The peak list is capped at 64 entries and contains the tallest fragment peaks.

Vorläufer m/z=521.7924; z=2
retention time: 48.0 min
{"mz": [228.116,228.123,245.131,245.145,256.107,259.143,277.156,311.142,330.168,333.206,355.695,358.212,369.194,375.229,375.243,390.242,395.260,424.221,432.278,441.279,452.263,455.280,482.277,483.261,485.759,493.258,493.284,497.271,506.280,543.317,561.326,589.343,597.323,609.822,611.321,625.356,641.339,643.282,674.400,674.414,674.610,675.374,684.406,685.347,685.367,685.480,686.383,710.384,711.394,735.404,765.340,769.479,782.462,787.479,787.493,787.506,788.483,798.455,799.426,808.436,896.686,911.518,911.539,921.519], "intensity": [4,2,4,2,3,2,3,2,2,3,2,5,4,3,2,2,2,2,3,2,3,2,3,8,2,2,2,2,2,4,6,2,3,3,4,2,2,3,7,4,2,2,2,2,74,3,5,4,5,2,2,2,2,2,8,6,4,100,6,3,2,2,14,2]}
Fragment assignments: 375.229 (y3 +VTR); 685.367 (y5 +YF); 798.455 (y6 +L); 911.539 (y7 +I); 245.131 (b2 +MI); 358.212 (b3 +L); 259.143 (y2-17); 277.156 (internal-LY); 424.221 (internal-LYF)
Best hit: MILYFVTR
How sure: almost certain
PTMs: none
Chemical formula: C50H79N11O11S
Theoretical neutral mass: 1041.5681 Da
Matched intensity: 55%
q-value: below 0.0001
Species: Chryseobacterium nematophagum

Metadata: Derived from Chryseobacterium nematophagum. The sample was digested using trypsin. Measured on timsTOF HT.